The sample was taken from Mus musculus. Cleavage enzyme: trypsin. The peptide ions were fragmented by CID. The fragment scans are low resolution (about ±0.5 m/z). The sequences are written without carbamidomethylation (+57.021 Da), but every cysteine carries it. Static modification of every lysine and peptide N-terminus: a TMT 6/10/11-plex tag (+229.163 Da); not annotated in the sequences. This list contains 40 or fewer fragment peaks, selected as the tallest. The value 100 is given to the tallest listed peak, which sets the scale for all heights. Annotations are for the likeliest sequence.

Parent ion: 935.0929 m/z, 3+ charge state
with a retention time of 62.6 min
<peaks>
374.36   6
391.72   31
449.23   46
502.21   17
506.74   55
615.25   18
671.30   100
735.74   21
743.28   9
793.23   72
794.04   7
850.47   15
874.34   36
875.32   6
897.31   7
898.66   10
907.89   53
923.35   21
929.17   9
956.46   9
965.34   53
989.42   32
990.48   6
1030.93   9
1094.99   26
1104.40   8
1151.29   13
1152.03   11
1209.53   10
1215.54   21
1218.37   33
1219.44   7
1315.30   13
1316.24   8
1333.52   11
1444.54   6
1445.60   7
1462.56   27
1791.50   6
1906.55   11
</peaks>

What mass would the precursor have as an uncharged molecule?
A neutral mass of 2802.257 Da follows from (m/z − 1.00728) × 3.

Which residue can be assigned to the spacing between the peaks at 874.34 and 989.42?
The observed gap, 115.08, agrees with the residue mass of aspartate (D), 115.03.

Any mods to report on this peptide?
Modifications to report: none.

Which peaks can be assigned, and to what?
b10(2+): 671.30
b12(2+): 793.23
b7(2+): 506.74
b15(2+): 965.34
b14(2+): 907.89
b6(2+): 449.23
y7: 874.34
y10: 1218.37
y8: 989.42
b5(2+): 391.72
y12: 1462.56
b17(2+): 1094.99
b19(2+): 1215.54
b11(2+): 735.74
y5: 615.25
y4: 502.21
b13(2+): 850.47
b21(2+): 1315.30
b18(2+): 1151.29
y11: 1333.52
y21(2+) or b9-NH3: 1209.53
precursor-H2O(3+): 929.17
b15-H2O(2+): 956.46
y6: 743.28
b16(2+): 1030.93
y9: 1104.40
y10+i: 1219.44
b6: 897.31
y12-NH3: 1445.60
y7+i: 875.32
y12-H2O: 1444.54
y8+i: 990.48

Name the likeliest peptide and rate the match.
{"RPSPDDDLTDEDNDDMQLQAQR": "99%"}

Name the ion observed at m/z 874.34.
Peak at m/z 874.34, assigned y7: the last 7 residues (MQLQAQR), charge 1+.

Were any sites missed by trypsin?
Missed cleavages: none.

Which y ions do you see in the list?
y4, y5, y6, y7, y8, y9, y10, y11 and y12.

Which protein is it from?
E3 ubiquitin-protein ligase NEDD4 (Nedd4, P46935), residues 279 to 300.